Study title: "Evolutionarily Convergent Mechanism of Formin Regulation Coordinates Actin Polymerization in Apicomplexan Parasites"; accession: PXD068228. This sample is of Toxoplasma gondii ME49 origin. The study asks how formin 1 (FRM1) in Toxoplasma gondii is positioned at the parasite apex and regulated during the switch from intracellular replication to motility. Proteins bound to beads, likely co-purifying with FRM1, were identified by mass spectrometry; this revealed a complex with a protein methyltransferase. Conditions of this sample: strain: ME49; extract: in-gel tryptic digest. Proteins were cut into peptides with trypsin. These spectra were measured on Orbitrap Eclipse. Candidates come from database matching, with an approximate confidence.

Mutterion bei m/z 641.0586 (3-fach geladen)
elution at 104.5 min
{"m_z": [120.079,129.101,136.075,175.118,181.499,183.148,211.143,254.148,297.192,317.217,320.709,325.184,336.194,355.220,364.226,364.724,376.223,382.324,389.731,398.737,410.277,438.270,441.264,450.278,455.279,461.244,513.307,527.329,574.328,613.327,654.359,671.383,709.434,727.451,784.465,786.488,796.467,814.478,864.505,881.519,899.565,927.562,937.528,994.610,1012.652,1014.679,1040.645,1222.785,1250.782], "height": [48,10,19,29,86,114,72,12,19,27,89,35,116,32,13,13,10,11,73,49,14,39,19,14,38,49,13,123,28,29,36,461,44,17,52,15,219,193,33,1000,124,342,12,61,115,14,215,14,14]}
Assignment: RSGLLLSSLLPLPLSQAR (0.99)
Modifications: none
Chemical formula: C86H153N25O24
Source protein: WD domain, G-beta repeat-containing protein (TGME49_315140, A0A125YYT5)
Protein's organism: Toxoplasma gondii
Measured neutral mass: 1920.154 Da
Stretches of unproven order: R1-L5, S15-A17
Marked peaks:
175.12,y1
461.24,y4
574.33,y5
671.38,y6
336.19,y6^2+
784.47,y7
881.52,y8
441.26,y8^2+
994.61,y9
527.33,b5
320.71,b6^2+
727.45,b7
364.23,b7^2+
814.48,b8
927.56,b9
1040.65,b10
1250.78,b12
654.36,y6-NH3
709.43,b7-H2O
355.22,b7-H2O^2+
796.47,b8-H2O
398.74,b8-H2O^2+
455.28,b9-H2O^2+
899.57,a9
1012.65,a10
1222.79,a12
183.15,int(LP-CO)
211.14,int(LP)